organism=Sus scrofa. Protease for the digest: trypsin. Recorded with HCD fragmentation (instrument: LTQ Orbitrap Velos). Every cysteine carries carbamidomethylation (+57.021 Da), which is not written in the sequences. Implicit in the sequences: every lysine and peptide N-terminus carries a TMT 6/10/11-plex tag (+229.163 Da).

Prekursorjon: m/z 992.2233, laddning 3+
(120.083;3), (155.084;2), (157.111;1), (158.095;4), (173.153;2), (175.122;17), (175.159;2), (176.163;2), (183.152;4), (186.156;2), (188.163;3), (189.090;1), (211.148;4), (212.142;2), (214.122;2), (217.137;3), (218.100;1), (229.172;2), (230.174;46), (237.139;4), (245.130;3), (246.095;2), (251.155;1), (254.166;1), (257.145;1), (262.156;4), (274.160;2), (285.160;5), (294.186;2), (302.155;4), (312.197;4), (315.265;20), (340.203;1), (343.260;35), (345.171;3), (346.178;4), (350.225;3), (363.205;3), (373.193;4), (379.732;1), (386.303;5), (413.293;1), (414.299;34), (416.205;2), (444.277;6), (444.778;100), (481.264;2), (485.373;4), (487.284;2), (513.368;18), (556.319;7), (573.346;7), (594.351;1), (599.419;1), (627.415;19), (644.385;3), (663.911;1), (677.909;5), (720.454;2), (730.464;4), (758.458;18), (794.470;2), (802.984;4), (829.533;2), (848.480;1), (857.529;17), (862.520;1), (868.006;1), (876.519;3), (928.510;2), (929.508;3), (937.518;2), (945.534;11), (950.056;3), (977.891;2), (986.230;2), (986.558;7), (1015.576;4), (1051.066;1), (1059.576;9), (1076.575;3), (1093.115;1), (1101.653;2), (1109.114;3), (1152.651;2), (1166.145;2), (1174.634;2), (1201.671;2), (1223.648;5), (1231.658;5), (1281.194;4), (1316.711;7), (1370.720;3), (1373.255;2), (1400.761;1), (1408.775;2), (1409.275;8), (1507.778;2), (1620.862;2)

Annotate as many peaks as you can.
230.174 -> whole tag, 343.260 -> b1, 414.299 -> b2, 315.265 -> a1, 627.415 -> b4, 758.458 -> b5, 513.368 -> b3, 857.529 -> b6, 175.122 -> y1, 945.534 -> y9, 1059.576 -> y18(2+), 986.558 -> precursor-NH3(3+), 556.319 -> y5-NH3, 573.346 -> y5, 1316.711 -> y23(2+), 386.303 -> a2, 285.160 -> AVN internal, 677.909 -> b10(2+), 1231.658 -> y21(2+), 1223.648 -> y11, 312.197 -> PLT internal, 346.178 -> y3-NH3, 211.148 -> PL internal, 183.152 -> PL-CO internal, 302.155 -> PGF internal, 262.156 -> y2, 373.193 -> PGFA internal, 1015.576 -> b15(2+), 485.373 -> a3, 1281.194 -> y22(2+), 730.464 -> a5, 802.984 -> b12(2+), 158.095 -> y1-NH3, 245.130 -> y2-NH3, 1076.575 -> y10, 950.056 -> b14(2+), 1370.720 -> y12, 120.083 -> imm(F), 1109.114 -> y19(2+), 876.519 -> b13(2+), 644.385 -> y6, 363.205 -> y3, 416.205 -> AVNM internal, 937.518 -> y16(2+), 1174.634 -> y20(2+), 794.470 -> b12-NH3(2+), 214.122 -> VN internal, 829.533 -> a6, 246.095 -> NM internal, 1101.653 -> b8, 986.230 -> precursor-H2O(3+), 155.084 -> PG internal, 1201.671 -> b19(2+), 1507.778 -> y13, 294.186 -> PLT-H2O internal, 928.510 -> y16-H2O(2+), 1166.145 -> b18(2+), 1620.862 -> y14, 868.006 -> b13-NH3(2+), 1051.066 -> y18-NH3(2+), 254.166 -> PR internal, 189.090 -> TS internal, 218.100 -> NM-CO internal, 599.419 -> a4, 848.480 -> y8, 157.111 -> y1-H2O, 251.155 -> LH internal

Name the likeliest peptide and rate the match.
  LAVNMVPFPRLHFFMPGFAPLTSR - 0.99

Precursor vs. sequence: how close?
m/z calculated: 992.2098. Resulting error: +13.6 ppm.